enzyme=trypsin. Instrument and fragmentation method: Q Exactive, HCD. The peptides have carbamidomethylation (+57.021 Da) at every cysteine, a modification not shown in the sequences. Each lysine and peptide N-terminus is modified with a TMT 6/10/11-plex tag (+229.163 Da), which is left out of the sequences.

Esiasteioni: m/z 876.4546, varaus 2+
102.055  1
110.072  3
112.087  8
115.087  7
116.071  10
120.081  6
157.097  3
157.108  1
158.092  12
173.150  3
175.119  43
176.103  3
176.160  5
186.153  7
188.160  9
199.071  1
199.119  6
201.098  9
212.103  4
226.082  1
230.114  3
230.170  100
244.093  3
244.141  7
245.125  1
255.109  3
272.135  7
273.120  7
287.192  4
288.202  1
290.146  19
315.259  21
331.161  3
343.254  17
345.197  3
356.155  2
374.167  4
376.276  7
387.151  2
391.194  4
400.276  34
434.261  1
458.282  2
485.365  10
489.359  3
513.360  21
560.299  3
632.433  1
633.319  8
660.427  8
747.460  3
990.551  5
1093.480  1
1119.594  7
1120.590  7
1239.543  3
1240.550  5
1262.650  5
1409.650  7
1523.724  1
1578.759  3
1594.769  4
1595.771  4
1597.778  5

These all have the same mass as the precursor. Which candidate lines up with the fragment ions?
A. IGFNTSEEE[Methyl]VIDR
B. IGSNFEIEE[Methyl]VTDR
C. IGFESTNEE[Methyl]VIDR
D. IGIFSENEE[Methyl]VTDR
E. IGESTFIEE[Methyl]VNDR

Pick D, IGIFSENEE[Methyl]VTDR. Number of matched b and y ions: 5 for A, 10 for B, 5 for C, 14 for D and 5 for E.

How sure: fairly confident
Peak annotations:
ion	m/z
y1 +R	175.119
y2 +D	290.146
y3 +T	391.194
y5 +E[Methyl]V	633.319
y10	1239.543
y12 +GI	1409.650
b1 +I	343.254
b2 +G	400.276
b3 +I	513.360
b4 +F	660.427
b5 +S	747.460
b7 +EN	990.551
b8 +E	1119.594
b9 +E[Methyl]	1262.650
y1-H2O	157.108
y1-NH3	158.092
y2-H2O	272.135
y2-NH3	273.120
y3-NH3	374.167
a1	315.259
a3	485.365
a4	632.433
int EN-H2O	226.082
int EN	244.093
int NEE[Methyl]	387.151
Imm-E	102.055
Imm-R-NH3	112.087
Imm-F	120.081
tag ion	230.170
b8 iso1	1120.590
y10 iso1	1240.550